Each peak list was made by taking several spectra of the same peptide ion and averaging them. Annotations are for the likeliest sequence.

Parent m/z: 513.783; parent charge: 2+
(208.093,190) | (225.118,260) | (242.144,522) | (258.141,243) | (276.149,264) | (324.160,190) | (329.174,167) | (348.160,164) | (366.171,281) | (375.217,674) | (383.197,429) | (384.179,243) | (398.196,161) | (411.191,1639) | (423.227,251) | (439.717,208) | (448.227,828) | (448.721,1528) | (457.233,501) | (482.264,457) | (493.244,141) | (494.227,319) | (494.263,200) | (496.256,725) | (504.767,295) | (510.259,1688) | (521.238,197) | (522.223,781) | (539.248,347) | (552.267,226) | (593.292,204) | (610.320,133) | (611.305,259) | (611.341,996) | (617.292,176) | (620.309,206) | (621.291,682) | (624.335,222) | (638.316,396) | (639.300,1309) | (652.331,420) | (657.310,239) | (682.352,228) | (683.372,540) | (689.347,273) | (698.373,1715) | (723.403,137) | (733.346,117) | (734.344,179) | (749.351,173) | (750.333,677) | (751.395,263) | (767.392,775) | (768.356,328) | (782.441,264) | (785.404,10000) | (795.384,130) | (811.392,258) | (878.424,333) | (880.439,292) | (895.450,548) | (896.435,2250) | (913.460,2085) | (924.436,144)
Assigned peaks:
276.15  y2+ +EK
375.22  y3+ +V
611.34  y5+ +VH
698.37  y6+ +S
785.40  y7+ +S
913.46  y8+ +Q
457.23  y8++
242.14  b2+ +LQ
329.17  b3+ +S
652.33  b6+ +SVH
751.40  b7+ +V
880.44  b8+ +E
258.14  y2-H2O+
494.26  y4-H2O+
767.39  y7-H2O+
895.45  y8-H2O+
896.44  y8-NH3+
448.23  y8-H2O++
448.72  y8-NH3++
225.12  b2-NH3+
398.20  b4-H2O+
624.34  a6+
723.40  a7+
504.77  prec-H2O++
324.16  SVH internal
348.16  HVE-H2O internal
366.17  HVE internal
411.19  SSVH internal
423.23  SVHV internal
Possible peptides: {"LQSSVHVEK": "99%"}
Modifications: none
Elemental formula: C44H75N13O15
Explained intensity: 68%
Order taken from the database: V5-H6

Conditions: Taxonomy: Zea mays. Which fragmentation method? CID.